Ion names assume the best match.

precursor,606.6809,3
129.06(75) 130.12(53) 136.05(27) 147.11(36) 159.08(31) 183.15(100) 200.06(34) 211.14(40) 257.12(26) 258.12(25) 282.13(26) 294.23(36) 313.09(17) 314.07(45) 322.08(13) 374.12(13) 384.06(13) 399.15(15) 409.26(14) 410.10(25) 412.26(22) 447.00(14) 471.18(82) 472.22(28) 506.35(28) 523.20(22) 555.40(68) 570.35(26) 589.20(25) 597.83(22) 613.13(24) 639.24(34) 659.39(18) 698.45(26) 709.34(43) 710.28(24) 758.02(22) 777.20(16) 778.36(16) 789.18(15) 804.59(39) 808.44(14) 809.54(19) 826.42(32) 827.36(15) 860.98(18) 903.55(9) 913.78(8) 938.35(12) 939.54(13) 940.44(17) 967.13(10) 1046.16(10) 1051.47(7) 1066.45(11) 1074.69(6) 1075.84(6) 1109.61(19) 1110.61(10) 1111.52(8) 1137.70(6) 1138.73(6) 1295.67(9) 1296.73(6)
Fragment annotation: [(147.11, "y1 +K"), (374.12, "y3 +VQ"), (471.18, "y4 +P"), (570.35, "y5 +V"), (698.45, "y6 +K"), (826.42, "y7 +Q"), (1109.61, "y9 +PW"), (555.40, "y9²⁺"), (613.13, "y10²⁺ +D"), (1295.67, "y11 +A"), (804.59, "y14²⁺ +AQL"), (860.98, "y15²⁺ +L"), (211.14, "b2 +PL"), (282.13, "b3 +A"), (410.10, "b4 +Q"), (523.20, "b5 +L"), (709.34, "b7 +AD"), (129.06, "y1-H2O"), (257.12, "y2-H2O"), (808.44, "y7-H2O"), (809.54, "y7-NH3"), (183.15, "a2"), (159.08, "immonium W"), (472.22, "y4 isotope"), (710.28, "b7 isotope"), (827.36, "y7 isotope"), (1110.61, "y9 isotope"), (1296.73, "y11 isotope")]
Top candidate: PLAQLADPWQKVPVQK
Match probability: 99%
Modifications: none; Molecular formula: C85H136N22O22; Mass error: +0.5 ppm; Intensity explained: 58%; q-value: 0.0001; Species: Xenopus laevis; Order not fixed by the main ion series: P8-W9, V14-Q15

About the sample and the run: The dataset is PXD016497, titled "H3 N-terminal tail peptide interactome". The sample was prepared from Xenopus laevis. Recorded for this sample: material: egg extract; extract: biotinylated H3.3 N-terminal tail peptide pull-down, streptavidin beads. Enzyme used for proteolysis: trypsin. Data were collected with HCD fragmentation on Orbitrap Fusion. Fragment masses are of low resolution, good to about 0.5 m/z.